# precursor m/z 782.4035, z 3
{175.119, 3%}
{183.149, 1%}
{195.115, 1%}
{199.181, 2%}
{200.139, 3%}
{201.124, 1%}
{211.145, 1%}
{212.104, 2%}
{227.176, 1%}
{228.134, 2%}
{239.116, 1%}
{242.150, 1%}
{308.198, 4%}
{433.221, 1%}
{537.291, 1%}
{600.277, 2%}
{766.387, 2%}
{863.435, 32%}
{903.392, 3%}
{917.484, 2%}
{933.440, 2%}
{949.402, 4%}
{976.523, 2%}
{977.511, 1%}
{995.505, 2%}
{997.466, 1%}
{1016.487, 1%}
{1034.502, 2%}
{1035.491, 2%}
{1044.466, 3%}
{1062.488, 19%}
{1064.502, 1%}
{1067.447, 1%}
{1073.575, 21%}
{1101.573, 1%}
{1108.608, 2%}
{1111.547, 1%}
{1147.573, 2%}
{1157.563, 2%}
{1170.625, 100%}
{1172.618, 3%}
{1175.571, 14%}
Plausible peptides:
* EYLGHS[+27.9949]SFLLPPLPNTQFTR | very low
* EYLGHSS[+27.9949]FLLPPLPNTQFTR | very low
Observed mass: 2344.189 Da
Peak labels (top candidate):
  175.119 y1
  183.149 int(LP-CO)
  199.181 int(LL-CO)
  211.145 int(LP)
  212.104 int(PN)
  227.176 int(LL)
  308.198 int(LPP)
  537.291 y9++
  600.277 b5
  766.387 y6
  863.435 y7
  949.402 b8
  976.523 y8
  1062.488 b9
  1073.575 y9
  1147.573 a10
  1157.563 b10-H2O
  1170.625 y10
  1175.571 b10

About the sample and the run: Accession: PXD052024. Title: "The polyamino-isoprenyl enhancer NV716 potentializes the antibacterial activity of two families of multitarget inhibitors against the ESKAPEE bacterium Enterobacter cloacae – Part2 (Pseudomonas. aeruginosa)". Organism(s): Pseudomonas aeruginosa BWHPSA046. Recorded for this sample: strain: PAO1; material: total cell lysate; extract: streptavidin enrichment of desthiobiotin-clicked proteins. The protein sample was treated with trypsin for digestion. Spectrometer: Q Exactive Plus. Multiply charged fragments may be listed at their singly charged m/z, since the data were charge-deconvoluted.